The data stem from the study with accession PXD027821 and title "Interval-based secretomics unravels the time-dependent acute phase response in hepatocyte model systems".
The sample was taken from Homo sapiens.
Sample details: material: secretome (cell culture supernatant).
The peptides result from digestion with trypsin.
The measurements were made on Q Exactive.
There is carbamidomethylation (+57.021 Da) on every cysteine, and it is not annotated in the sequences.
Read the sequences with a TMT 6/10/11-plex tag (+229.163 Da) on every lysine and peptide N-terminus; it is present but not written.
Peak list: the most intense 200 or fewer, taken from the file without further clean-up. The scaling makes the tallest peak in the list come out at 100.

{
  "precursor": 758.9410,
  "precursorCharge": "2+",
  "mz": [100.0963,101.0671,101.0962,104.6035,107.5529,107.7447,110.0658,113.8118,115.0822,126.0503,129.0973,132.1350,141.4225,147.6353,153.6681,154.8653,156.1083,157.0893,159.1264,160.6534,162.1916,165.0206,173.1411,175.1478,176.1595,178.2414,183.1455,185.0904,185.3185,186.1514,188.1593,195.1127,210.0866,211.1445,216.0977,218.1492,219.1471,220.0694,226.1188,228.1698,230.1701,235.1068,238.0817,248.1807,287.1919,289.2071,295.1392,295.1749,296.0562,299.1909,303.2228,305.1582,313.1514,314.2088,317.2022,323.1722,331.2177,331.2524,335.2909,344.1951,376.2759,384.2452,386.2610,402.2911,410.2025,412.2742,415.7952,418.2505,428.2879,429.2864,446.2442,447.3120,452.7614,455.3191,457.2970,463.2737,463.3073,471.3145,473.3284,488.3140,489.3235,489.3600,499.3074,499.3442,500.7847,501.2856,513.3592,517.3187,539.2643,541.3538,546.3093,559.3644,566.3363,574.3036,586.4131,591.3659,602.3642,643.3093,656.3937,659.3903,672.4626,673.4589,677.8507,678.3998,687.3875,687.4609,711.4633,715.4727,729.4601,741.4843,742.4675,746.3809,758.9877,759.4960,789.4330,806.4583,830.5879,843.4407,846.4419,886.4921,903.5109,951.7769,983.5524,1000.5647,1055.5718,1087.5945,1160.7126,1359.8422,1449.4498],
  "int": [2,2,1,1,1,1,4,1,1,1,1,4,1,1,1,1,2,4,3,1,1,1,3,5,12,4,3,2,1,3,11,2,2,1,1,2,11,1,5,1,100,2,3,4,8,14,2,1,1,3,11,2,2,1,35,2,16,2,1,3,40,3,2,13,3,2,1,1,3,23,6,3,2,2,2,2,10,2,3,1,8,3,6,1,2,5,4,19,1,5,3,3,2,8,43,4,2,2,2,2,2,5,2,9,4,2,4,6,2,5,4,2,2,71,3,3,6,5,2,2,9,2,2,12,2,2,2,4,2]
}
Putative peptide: SLSPPQSQSK
Confidence: 99%
Modifications: only the fixed ones; Chemical formula: C60[13C]8H115N15[15N]2O21; Calculated monoisotopic mass: 1515.8663 Da; Mass error: +0.8 ppm; Intensity explained: 40%; Bond coverage: 9 of 9; Protein: BAR/IMD domain-containing adapter protein 2 (BAIAP2, Q9UQB8); Position in protein: 323-332; Species: Homo sapiens; Measured neutral mass: 1515.867 Da; Order taken from the database: none
Annotated peaks: {"230.1701": "cleaved tag", "289.2071": "a1", "295.1392": "internal PQS-18", "313.1514": "internal PQS", "317.2022": "b1", "323.1722": "internal PPQ", "376.2759": "y1", "402.2911": "a2", "410.2025": "internal SPPQ", "412.2742": "b2-18", "463.3073": "y2", "489.3235": "a3", "499.3074": "b3-18", "500.7847": "y7^2", "517.3187": "b3", "591.3659": "y3", "678.3998": "y4", "789.4330": "y5-17", "806.4583": "y5", "886.4921": "y6-17", "903.5109": "y6", "1000.5647": "y7", "1087.5945": "y8"}